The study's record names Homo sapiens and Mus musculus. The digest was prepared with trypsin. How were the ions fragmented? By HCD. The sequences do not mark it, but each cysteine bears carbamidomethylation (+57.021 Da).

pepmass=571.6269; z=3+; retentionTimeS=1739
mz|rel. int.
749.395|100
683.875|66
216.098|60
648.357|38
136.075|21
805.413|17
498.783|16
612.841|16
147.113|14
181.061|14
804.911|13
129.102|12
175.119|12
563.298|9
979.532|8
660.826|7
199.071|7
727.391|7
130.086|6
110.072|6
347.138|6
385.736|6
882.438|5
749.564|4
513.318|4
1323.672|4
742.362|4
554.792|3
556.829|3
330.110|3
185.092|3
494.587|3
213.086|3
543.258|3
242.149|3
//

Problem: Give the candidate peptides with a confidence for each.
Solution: SQMAAVEPERTPLQR
Est. probability: 0.99

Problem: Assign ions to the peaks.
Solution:
175.119 → y1
513.318 → y4
385.736 → y6++
498.783 → y8++
563.298 → y9++
612.841 → y10++
648.357 → y11++
683.875 → y12++
749.395 → y13++
216.098 → b2
347.138 → b3
979.532 → y8-NH3
554.792 → y9-NH3++
804.911 → y14-NH3++
199.071 → b2-NH3
330.110 → b3-NH3
242.149 → internal LQ
805.413 → y14-NH3++ iso1

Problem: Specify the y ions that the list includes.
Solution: y1, y4, y6, y8, y9, y10, y11, y12 and y13.

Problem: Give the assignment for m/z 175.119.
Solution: m/z 175.119 = y1; the last residue (R), charge 1+.

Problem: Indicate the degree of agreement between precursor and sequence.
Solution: The error is -5.1 ppm relative to the theoretical m/z of 571.6298.

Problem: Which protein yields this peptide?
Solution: Sarcoplasmic/endoplasmic reticulum calcium ATPase 3 (ATP2A3, Q93084, Homo sapiens), residues 237 to 251 (other genes whose proteins hold it: 1).